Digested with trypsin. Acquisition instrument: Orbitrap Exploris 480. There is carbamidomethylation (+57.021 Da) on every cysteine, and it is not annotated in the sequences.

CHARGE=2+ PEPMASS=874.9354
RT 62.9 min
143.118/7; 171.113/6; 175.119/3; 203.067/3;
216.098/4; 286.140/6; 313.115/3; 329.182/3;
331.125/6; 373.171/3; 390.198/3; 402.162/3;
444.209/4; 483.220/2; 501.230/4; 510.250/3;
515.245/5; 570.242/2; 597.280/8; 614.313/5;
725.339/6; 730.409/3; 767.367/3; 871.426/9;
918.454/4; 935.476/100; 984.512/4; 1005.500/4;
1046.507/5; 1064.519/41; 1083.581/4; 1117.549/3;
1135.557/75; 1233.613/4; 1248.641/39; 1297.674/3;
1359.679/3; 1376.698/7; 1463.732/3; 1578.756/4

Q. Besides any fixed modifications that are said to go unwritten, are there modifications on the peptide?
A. No, there is none to report.

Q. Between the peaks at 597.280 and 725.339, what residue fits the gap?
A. Gap: 128.059 | Match: glutamine (Q) | Residue mass: 128.059

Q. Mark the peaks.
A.
143.118 a2
171.113 b2
175.119 y1
203.067 int DS
216.098 int SQ
286.140 b3
313.115 int DSQ-H2O
329.182 int SQL
331.125 int DSQ
373.171 b4
444.209 int DSQL
483.220 b5-H2O
501.230 b5
510.250 y4
597.280 y5
614.313 b6
725.339 y6
918.454 y8-NH3
935.476 y8
1046.507 y9-H2O
1064.519 y9
1117.549 y10-H2O
1135.557 y10
1248.641 y11
1359.679 y12-NH3
1376.698 y12
1463.732 y13
1578.756 y14

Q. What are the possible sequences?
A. AVDSQLAEPLQSGFMR, firm

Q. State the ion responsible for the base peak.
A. The m/z 935.476 peak is y8, meaning the last 8 residues (PLQSGFMR), charge 1+.